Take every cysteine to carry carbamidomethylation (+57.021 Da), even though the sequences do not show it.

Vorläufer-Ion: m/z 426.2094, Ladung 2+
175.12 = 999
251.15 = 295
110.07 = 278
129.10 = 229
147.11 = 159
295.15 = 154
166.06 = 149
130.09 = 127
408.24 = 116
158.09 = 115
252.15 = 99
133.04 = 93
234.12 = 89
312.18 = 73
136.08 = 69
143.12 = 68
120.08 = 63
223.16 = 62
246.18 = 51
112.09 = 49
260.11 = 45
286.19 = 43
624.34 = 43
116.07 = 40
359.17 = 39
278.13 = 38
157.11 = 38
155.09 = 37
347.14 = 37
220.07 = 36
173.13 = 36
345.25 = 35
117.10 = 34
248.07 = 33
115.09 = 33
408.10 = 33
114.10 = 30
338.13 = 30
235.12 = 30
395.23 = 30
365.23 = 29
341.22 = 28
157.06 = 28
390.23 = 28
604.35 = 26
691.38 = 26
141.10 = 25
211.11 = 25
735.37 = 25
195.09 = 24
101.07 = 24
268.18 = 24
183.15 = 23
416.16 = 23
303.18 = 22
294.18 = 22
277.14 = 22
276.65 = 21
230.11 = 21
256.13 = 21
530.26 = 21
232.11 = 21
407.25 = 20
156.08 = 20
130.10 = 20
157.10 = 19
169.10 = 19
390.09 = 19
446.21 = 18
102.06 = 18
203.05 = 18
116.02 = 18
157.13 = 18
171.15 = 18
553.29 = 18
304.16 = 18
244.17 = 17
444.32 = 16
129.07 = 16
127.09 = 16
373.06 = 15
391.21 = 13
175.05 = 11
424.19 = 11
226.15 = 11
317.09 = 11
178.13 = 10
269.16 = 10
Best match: CSCVVVK
Certainty: 90%
Other candidates: -
Monoisotopic mass: 850.4041 Da
From protein: 40S ribosomal protein S12 (NCU06432, Q7RV74)
Observed mass: 850.404 Da
Peptide ends: one end was not made by the enzyme
Residues whose order the peaks leave open: none
Marked peaks: 147.11 = y1; 246.18 = y2; 345.25 = y3; 444.32 = y4; 604.35 = y5; 691.38 = y6; 248.07 = b2; 408.10 = b3; 129.10 = y1-H2O; 130.09 = y1-NH3; 390.09 = b3-H2O; 133.04 = a1; 220.07 = a2

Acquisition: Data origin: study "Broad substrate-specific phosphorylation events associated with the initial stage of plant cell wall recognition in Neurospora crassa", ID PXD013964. This one is from Neurospora crassa. Conditions of this sample: strain: FGSC 2489; genotype: wild type; medium: Vogel's salts, pre-grown on 2% sucrose; treatment: D-xylose; dose: 2 mM; time: 2 minute. The sample was digested using trypsin. Instrument: Q Exactive.